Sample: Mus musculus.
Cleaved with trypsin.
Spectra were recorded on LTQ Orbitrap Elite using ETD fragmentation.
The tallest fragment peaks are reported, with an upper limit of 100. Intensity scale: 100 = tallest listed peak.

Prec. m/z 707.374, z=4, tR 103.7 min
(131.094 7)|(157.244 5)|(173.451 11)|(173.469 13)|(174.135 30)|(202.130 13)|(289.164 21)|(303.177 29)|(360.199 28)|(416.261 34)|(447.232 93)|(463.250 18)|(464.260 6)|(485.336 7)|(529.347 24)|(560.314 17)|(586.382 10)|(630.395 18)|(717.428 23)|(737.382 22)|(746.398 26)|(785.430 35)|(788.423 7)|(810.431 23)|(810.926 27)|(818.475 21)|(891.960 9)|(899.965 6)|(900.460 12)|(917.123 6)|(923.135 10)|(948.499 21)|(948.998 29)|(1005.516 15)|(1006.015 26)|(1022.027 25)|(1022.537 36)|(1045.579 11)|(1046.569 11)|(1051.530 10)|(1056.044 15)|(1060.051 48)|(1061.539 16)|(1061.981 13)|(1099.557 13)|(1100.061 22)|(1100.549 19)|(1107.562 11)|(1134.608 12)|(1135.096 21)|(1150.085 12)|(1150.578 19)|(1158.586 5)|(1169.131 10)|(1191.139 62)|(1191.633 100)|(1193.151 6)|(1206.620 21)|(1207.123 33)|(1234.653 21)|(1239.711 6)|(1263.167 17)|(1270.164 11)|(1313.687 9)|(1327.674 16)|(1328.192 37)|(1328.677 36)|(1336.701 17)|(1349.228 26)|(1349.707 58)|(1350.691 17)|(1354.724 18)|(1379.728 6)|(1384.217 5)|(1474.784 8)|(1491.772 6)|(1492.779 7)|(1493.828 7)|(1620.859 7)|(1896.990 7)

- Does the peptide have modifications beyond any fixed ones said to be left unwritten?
  None to report.

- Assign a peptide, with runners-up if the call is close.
    REILTSTNIPPDHQYIFQPISASAK, probability 0.99

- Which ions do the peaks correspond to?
  - 463.250: y5
- 131.094: z1
- 202.130: z2
- 289.164: z3
- 360.199: z4
- 447.232: z5
- 560.314: z6
- 785.430: z8
- 1336.701: z12
- 737.382: z13^2
- 1005.516: z18^2
- 1056.044: z19^2
- 1099.557: z20^2
- 1150.085: z21^2
- 1206.620: z22^2
- 1263.167: z23^2
- 1327.674: z24^2
- 174.135: c1
- 303.177: c2
- 416.261: c3
- 529.347: c4
- 630.395: c5
- 717.428: c6
- 818.475: c7
- 1239.711: c11
- 1354.724: c12
- 1491.772: c13
- 746.398: c13^2
- 810.431: c14^2
- 891.960: c15^2
- 948.499: c16^2
- 1022.027: c17^2
- 1134.608: c19^2
- 1191.139: c20^2
- 1234.653: c21^2
- 1270.164: c22^2
- 1313.687: c23^2
- 1349.228: c24^2
- 1896.990: z17+H
- 810.926: c14^2 M+1
- 948.998: c16^2 M+1
- 1006.015: z18^2 M+1
- 1022.537: c17^2 M+1
- 1100.061: z20^2 M+1
- 1150.578: z21^2 M+1
- 1191.633: c20^2 M+1
- 1207.123: z22^2 M+1
- 1492.779: c13 M+1

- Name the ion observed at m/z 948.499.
  m/z 948.499, ion c16^2, the first 16 residues (REILTSTNIPPDHQYI), charge 2+.